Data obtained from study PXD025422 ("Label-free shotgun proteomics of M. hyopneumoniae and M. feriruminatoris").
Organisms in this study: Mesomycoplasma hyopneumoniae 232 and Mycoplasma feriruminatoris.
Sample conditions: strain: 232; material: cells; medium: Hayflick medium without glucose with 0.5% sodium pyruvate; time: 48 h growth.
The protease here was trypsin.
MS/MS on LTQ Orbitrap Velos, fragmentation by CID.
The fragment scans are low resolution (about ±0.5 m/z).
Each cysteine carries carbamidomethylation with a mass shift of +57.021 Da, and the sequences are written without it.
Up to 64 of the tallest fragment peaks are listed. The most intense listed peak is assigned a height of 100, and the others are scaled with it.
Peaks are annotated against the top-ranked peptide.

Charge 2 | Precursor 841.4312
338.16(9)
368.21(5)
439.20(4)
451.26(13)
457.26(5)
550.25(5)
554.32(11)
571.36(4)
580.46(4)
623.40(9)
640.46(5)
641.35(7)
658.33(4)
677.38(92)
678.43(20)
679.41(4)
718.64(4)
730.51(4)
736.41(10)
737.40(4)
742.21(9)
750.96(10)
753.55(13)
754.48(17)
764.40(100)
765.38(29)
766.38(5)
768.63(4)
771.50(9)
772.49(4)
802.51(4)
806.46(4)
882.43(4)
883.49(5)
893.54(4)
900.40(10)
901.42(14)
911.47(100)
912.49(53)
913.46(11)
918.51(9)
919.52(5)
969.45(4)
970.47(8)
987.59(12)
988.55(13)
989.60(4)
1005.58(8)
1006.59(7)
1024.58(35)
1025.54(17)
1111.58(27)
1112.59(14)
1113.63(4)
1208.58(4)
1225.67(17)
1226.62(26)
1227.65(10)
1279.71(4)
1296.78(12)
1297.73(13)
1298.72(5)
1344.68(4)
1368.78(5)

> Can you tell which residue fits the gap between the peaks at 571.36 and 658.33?
A difference of 86.97 is observed; it matches serine (S), residue mass 87.03.

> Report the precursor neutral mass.
Take the m/z, subtract 1.00728, multiply what remains by 2, and you get 1680.848 Da.

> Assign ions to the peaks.
y2 +RY = 338.16 | y3 +I = 451.26 | y4 +E = 580.46 | y5 +P = 677.38 | y6 +S = 764.40 | y7 +F = 911.47 | y8 +I = 1024.58 | y9 +S = 1111.58 | y10 +N = 1225.67 | y11 +A = 1296.78 | b6 = 457.26 | b7 +N = 571.36 | b8 +S = 658.33 | b9 +I = 771.50 | b10 +F = 918.51 | b11 +S = 1005.58 | b14 +PEI = 1344.68 | b15^2 +R = 750.96 | y7-H2O = 893.54 | y10-NH3 = 1208.58 | y11-NH3 = 1279.71 | b5-H2O = 368.21 | b6-H2O = 439.20 | b7-NH3 = 554.32 | b8-NH3 = 641.35 | b10-H2O = 900.40 | b10-NH3 = 901.42 | b11-H2O = 987.59 | b11-NH3 = 988.55 | b9-NH3 or y14-H2O^2 = 754.48 | y5 M+1 = 678.43 | y6 M+1 = 765.38 | b9 M+1 = 772.49 | y7 M+1 = 912.49 | b10 M+1 = 919.52 | b11-NH3 M+1 = 989.60 | y8 M+1 = 1025.54 | y9 M+1 = 1112.59

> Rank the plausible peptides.
VGASAANSIFSPEIRY
Match probability: 99%